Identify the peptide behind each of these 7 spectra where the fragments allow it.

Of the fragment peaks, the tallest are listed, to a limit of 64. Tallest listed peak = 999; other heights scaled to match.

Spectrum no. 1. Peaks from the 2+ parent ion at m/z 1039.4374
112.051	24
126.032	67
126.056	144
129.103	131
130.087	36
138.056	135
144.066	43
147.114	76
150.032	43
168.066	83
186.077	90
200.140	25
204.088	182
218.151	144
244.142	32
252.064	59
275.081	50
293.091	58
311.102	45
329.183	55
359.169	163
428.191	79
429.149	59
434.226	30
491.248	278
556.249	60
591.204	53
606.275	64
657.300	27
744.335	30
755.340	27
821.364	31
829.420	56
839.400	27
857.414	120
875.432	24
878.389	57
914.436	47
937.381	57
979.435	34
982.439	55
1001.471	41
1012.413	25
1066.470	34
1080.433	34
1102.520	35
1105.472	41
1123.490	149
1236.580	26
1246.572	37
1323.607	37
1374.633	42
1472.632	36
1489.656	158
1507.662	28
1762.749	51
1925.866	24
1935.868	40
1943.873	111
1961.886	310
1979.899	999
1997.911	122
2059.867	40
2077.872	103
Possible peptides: {"RSDS[+79.9663]QTSIGSTGSQDGSEAK": 0.90, "RSDSQT[+79.9663]SIGSTGSQDGSEAK": 0.05}
Modifications: phosphorylation on S4
Matched intensity: 43%
Protein match: Dystonin-like (A0A913WYD5)
Assignments (best match): {"129.10": "y1-18", "130.09": "y1-17", "147.11": "y1", "200.14": "y2-18", "218.15": "y2", "244.14": "b2", "329.18": "y3-18", "359.17": "b3", "428.19": "b4-98", "434.23": "y4", "491.25": "y5", "556.25": "b5-98", "606.28": "y6", "657.30": "b6-98", "744.34": "b7-98", "821.36": "y8", "857.41": "b8-98", "878.39": "y9", "914.44": "b9-98", "937.38": "b8-18", "979.44": "y10", "1001.47": "b10-98", "1012.41": "b9", "1066.47": "y11", "1102.52": "b11-98", "1105.47": "y12-18", "1123.49": "y12", "1236.58": "y13", "1246.57": "b13-98", "1323.61": "y14", "1374.63": "b14-98", "1489.66": "b15-98", "1762.75": "b18-98", "2077.87": "precursor"}

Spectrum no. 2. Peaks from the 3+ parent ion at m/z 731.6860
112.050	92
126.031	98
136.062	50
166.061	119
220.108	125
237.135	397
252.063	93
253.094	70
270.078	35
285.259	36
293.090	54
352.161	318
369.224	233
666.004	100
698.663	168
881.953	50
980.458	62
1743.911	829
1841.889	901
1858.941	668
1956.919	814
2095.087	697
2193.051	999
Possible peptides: {"VHDPTTTSRPVSGPPQS[+79.9663]PPR": 0.35, "VHDPTTTSRPVS[+79.9663]GPPQSPPR": 0.10}
Assignments (best match): {"237.14": "b2", "253.09": "internal-HD", "352.16": "b3", "369.22": "y3", "698.66": "y19^3", "1743.91": "y17-98", "1841.89": "y17", "1858.94": "y18-98", "1956.92": "y18", "2193.05": "precursor"}

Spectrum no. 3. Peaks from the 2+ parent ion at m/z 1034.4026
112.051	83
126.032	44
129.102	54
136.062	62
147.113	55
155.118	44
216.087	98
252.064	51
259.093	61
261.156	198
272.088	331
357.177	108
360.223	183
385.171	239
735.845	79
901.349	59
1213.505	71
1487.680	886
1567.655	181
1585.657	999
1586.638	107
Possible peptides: {"S[+79.9663]DSLPGSMTDS[+79.9663]NENIVNK": 0.30, "SDS[+79.9663]LPGSMTDS[+79.9663]NENIVNK": 0.25, "S[+79.9663]DSLPGSMT[+79.9663]DSNENIVNK": 0.15, "SDS[+79.9663]LPGSMT[+79.9663]DSNENIVNK": 0.10}
Assignments (best match): {"129.10": "y1-18", "147.11": "y1", "261.16": "y2", "272.09": "b3-98", "357.18": "internal-ENI", "360.22": "y3", "385.17": "b4-98", "1213.51": "y10", "1487.68": "y14-98", "1567.66": "y14-18", "1585.66": "y14"}

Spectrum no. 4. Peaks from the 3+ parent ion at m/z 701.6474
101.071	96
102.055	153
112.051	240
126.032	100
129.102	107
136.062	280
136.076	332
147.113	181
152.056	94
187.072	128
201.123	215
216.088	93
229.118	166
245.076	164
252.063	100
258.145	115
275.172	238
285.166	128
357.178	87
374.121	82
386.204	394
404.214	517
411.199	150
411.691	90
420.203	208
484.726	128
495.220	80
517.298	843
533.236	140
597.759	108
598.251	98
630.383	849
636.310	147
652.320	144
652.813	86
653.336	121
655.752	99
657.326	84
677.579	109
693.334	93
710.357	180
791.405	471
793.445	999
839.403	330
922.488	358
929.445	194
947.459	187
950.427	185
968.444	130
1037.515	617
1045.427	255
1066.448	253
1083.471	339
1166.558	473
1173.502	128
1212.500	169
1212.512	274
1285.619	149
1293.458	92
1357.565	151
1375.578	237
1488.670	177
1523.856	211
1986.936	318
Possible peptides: {"QRT[+79.9663]PSTGEEDEYLIEQK": 0.60, "QRTPS[+79.9663]TGEEDEYLIEQK": 0.25, "QRTPST[+79.9663]GEEDEYLIEQK": 0.10}
Protein match: Coiled-coil domain-containing protein 93 (A0A913Y9I0)
Assignments (best match): {"101.07": "a1", "102.06": "Imm-E", "129.10": "y1-18", "136.08": "Imm-Y", "147.11": "y1", "187.07": "internal-GE", "245.08": "internal-ED", "258.15": "y2-17", "275.17": "y2", "285.17": "b2", "374.12": "internal-EED", "386.20": "y3-18", "404.21": "y3", "420.20": "b8-98^2", "484.73": "b9-98^2", "517.30": "y4", "630.38": "y5", "653.34": "b6-98", "655.75": "b11^2", "710.36": "b7-98", "793.45": "y6", "839.40": "b8-98", "922.49": "y7", "968.44": "b9-98", "1037.52": "y8", "1083.47": "b10-98", "1166.56": "y9", "1212.51": "b11-98", "1293.46": "b11-17", "1375.58": "b12-98", "1488.67": "b13-98"}

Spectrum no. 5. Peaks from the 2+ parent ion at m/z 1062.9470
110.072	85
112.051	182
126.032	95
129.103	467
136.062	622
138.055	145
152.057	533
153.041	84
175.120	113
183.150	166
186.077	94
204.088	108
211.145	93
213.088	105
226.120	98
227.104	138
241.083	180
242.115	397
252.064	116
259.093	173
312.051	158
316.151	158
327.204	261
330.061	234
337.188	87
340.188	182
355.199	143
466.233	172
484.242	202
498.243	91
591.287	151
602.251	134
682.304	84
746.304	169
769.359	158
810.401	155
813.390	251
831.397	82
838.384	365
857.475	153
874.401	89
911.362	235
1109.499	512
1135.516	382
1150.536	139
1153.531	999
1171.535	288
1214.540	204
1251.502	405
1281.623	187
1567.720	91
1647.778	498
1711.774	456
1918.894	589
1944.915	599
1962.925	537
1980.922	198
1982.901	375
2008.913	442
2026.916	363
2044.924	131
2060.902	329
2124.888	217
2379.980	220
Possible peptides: {"SGPLEM[+15.9949]DKPAGDGNRTS[+79.9663]PEA": 0.80, "SGPLEM[+15.9949]DKPAGDGNRT[+79.9663]SPEA": 0.05}
Protein match: Mid2 domain-containing protein (A0A913YNY1)
Assignments (best match): {"226.12": "internal-PAG", "242.12": "b3", "316.15": "y3", "327.20": "a4", "337.19": "b4-18", "340.19": "internal-PLE", "355.20": "b4", "466.23": "b5-18", "484.24": "b5", "602.25": "internal-PLEM[+15.9949]D", "682.30": "b7-64", "746.30": "b7", "810.40": "b8-64", "813.39": "y8-98", "874.40": "b8", "911.36": "y8", "1150.54": "b12-64", "1153.53": "y12-98", "1214.54": "b12", "1251.50": "y12", "1281.62": "y13-98", "1711.77": "b17-98", "2124.89": "precursor"}

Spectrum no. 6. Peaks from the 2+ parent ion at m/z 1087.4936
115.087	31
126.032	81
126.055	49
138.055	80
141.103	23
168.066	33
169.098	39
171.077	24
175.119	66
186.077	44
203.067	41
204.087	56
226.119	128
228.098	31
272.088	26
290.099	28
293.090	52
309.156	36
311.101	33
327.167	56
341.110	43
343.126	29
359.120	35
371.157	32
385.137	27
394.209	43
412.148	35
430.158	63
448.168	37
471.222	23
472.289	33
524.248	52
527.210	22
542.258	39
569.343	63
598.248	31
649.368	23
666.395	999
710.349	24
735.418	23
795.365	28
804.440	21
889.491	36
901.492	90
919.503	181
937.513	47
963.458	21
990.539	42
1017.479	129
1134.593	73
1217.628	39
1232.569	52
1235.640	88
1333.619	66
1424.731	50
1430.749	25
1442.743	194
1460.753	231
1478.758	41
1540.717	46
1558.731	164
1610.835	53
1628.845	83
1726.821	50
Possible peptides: {"SDSSAPAPQTGSAPSS[+79.9663]PPPTVR": 0.95}
Modifications: phosphorylation on S16
Matched intensity: 69%
Protein match: PX domain-containing protein (A0A913XZK5)
Assignments: {"141.10": "internal-AP-28", "169.10": "internal-AP", "175.12": "y1", "203.07": "b2", "226.12": "internal-PQ", "272.09": "b3-18", "290.10": "b3", "309.16": "internal-PQT-18", "327.17": "internal-PQT", "359.12": "b4-18", "394.21": "internal-PAPQ", "430.16": "b5-18", "448.17": "b5", "471.22": "internal-PQTGS", "472.29": "y4", "527.21": "b6-18", "542.26": "internal-PQTGSA", "569.34": "y5", "598.25": "b7-18", "649.37": "y6-17", "666.40": "y6", "735.42": "y7-98", "919.50": "y9-98", "990.54": "y10-98", "1017.48": "y9", "1134.59": "y12-98", "1232.57": "y12", "1235.64": "y13-98", "1333.62": "y13", "1460.75": "y15-98", "1540.72": "y15-18", "1558.73": "y15", "1628.85": "y17-98", "1726.82": "y17"}

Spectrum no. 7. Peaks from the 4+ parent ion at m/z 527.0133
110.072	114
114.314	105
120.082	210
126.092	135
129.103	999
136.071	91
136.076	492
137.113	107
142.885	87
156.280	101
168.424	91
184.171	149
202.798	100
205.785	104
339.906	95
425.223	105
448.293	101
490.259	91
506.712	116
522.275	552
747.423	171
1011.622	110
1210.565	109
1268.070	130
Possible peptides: {"KY[+79.9663]STSHLDAFKPKPFMK": 0.35, "KYSTS[+79.9663]HLDAFKPKPFMK": 0.25, "KYS[+79.9663]TSHLDAFKPKPFMK": 0.20, "KYST[+79.9663]SHLDAFKPKPFMK": 0.10}
Protein match: Uncharacterized protein (A0A913XAP5)
Assignments (best match): {"110.07": "Imm-H", "120.08": "Imm-F", "129.10": "y1-18", "136.08": "Imm-Y", "425.22": "y3", "506.71": "b8^2", "522.28": "y4", "747.42": "y6"}

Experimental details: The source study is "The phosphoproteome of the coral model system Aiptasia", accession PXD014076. The sample analysed here came from Exaiptasia diaphana. Digestion of the proteins employed trypsin. These are deconvoluted peaks, so an ion of higher charge, the precursor included, can appear at its 1+ m/z.